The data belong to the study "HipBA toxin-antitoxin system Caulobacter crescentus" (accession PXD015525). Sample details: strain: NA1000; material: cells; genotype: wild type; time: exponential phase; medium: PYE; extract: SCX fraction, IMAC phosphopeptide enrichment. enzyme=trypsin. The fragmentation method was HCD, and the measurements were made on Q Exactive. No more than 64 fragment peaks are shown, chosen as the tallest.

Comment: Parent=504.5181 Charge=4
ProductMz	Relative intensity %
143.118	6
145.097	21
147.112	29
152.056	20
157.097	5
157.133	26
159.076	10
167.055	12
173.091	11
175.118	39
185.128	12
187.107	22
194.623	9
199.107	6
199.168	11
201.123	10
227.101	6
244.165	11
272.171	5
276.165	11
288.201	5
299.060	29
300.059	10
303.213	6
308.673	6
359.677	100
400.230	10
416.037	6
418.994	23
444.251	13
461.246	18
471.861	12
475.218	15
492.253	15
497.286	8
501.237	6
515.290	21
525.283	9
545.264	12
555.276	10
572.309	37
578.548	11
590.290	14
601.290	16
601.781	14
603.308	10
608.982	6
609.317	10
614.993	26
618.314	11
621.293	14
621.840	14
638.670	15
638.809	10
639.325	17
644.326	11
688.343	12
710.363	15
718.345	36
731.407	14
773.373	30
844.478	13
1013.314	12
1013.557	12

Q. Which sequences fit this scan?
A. TATRDVEVNGQLIREGEK, 99%

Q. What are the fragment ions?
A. 572.309: y10^2 | 773.373: b7 | 147.112: y1 | 614.993: y16^3 | 145.097: a2 | 515.290: y9^2 | 601.290: y5-17 | 638.670: y17^3 | 621.840: y11^2 | 731.407: y6 | 844.478: y7 | 545.264: b5 | 644.326: b6 | 173.091: b2 | 618.314: y5

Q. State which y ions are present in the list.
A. y1, y5, y6, y7, y9, y10, y11, y16 and y17.